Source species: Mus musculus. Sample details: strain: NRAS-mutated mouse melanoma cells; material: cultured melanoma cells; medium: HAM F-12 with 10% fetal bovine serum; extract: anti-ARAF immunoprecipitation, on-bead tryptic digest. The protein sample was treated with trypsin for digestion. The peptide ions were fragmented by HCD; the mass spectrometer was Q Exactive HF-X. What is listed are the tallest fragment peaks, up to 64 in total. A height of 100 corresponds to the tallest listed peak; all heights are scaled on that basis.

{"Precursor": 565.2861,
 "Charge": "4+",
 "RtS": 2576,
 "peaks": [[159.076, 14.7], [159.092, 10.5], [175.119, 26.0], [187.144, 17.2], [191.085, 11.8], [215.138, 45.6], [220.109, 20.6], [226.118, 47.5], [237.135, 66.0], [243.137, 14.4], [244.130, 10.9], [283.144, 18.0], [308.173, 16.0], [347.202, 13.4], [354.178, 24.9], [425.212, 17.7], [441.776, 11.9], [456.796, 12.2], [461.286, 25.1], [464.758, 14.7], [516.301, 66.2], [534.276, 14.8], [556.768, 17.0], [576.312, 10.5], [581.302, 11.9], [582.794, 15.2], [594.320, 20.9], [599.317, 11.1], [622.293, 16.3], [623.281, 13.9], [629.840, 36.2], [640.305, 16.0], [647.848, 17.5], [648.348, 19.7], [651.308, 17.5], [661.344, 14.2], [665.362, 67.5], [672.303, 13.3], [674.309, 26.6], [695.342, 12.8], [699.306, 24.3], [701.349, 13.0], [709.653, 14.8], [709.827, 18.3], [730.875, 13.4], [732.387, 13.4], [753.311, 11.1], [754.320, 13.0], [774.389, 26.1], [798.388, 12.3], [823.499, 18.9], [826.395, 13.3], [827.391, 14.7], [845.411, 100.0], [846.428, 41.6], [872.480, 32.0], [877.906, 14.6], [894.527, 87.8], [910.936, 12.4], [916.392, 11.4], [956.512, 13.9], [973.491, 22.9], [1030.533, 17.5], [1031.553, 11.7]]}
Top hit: GTPQQAQSMAATIKPGDDWKK
Confidence: high, 98%
Modified residues: none
Mass error: -0.4 ppm
Share of listed intensity explained: 37%
Backbone bonds with an ion: 10 of 20
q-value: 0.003
Protein match: Probable ATP-dependent RNA helicase DDX6 (Ddx6, P54823)
Position in protein: 54-74
Protein's organism: Mus musculus
Measured neutral mass: 2257.115 Da
Peptide ends: one end was not made by the enzyme
Residues whose order the peaks leave open: G1-T2, P3-Q7, T12-I13, P15-D17, W19-K21
Assignments: {"y7": 845.411, "y12++": 665.362, "internal AAT-H2O": 226.118, "y11++": 629.840, "y5-NH3": 674.309, "y14++": 774.389, "y3": 461.286, "internal PQQ": 354.178, "internal PGDDWK": 699.306, "y8": 973.491, "y10++": 594.320, "internal PQQA": 425.212, "internal PQQAQS": 640.305, "b2": 159.076, "y7-H2O": 827.391, "y13++": 730.875, "b8": 798.388, "internal AAT": 244.130, "immonium W": 159.092, "y4": 576.312}